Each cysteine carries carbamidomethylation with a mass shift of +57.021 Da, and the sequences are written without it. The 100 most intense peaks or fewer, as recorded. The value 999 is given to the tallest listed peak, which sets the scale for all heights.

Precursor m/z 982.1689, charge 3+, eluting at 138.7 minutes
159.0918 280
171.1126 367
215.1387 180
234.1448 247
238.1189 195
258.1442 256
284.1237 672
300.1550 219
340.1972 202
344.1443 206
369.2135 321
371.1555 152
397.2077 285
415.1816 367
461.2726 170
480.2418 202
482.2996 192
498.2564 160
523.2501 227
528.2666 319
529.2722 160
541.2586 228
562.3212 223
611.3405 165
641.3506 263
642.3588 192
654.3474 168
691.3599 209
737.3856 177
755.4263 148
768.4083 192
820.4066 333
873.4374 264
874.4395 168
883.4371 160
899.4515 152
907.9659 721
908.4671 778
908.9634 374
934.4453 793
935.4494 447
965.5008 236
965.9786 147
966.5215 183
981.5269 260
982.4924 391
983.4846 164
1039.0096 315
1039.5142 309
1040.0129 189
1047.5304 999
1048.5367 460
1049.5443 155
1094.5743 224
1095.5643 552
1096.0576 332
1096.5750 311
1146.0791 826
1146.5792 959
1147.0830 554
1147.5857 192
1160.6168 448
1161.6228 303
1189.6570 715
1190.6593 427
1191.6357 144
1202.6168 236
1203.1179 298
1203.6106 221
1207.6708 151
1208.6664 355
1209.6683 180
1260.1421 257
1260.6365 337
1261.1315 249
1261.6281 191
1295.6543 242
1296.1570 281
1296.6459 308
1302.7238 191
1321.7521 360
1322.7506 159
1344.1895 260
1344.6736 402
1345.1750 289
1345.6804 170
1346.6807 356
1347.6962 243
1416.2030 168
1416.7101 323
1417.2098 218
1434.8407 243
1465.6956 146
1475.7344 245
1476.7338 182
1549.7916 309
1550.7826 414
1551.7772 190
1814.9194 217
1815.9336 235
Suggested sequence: LGSPADITIFDPNKEWILNEETNLSK
How sure: 99%
PTMs: none
Formula: C132H206N32O44
Calculated mass: 2943.4866 Da
Precursor mass error: -0.6 ppm
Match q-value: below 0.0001
From protein: Dihydroorotase (pyrC, O66990)
Species: Aquifex aeolicus
Neutral mass: 2943.485 Da
Order not fixed by the main ion series: F10-D11, P12-K14, N23-L24, S25-K26
Marked peaks: y2 at 234.1448, y4 at 461.2726, y5 at 562.3212, y6 at 691.3599, y7 at 820.4066, y8 at 934.4453, y9 at 1047.5304, y10 at 1160.6168, y11 at 1346.6807, y12 at 1475.7344, y15 at 1814.9194, y15++ at 907.9659, y17++ at 1039.0096, y18++ at 1095.5643, y19++ at 1146.0791, y20++ at 1202.6168, y21++ at 1260.1421, y22++ at 1295.6543, y23++ at 1344.1895, y25++ at 1416.2030, b2 at 171.1126, b3 at 258.1442, b6 at 541.2586, b7 at 654.3474, y15-NH3++ at 899.4515, b6-H2O at 523.2501, b8-H2O at 737.3856, int. IT at 215.1387, int. PAD at 284.1237, int. ADI at 300.1550, int. PNK at 340.1972, int. SPAD at 371.1555, int. PADI at 397.2077, int. PADIT at 498.2564, int. PADITI at 611.3405, int. PNKEWI at 768.4083, imm. W at 159.0918, y15++ M+1 at 908.4671, y15++ M+2 at 908.9634, y8 M+1 at 935.4494, y17++ M+1 at 1039.5142, y17++ M+2 at 1040.0129, y9 M+1 at 1048.5367, y9 M+2 at 1049.5443, y18++ M+1 at 1096.0576, y19++ M+1 at 1146.5792, y19++ M+2 at 1147.0830, y19++ M+3 at 1147.5857, y10 M+1 at 1161.6228, y20++ M+1 at 1203.1179, y20++ M+2 at 1203.6106, y21++ M+1 at 1260.6365, y21++ M+2 at 1261.1315, y21++ M+3 at 1261.6281, y22++ M+1 at 1296.1570, y25++ M+1 at 1416.7101, y25++ M+2 at 1417.2098, y12 M+1 at 1476.7338, y15 M+1 at 1815.9336

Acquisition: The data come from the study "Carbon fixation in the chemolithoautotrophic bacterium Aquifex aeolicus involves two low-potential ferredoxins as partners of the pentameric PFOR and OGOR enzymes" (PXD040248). Taxonomy: Aquifex aeolicus. Peptides were produced with trypsin as the protease. Precursors were fragmented using HCD; instrument: Q Exactive.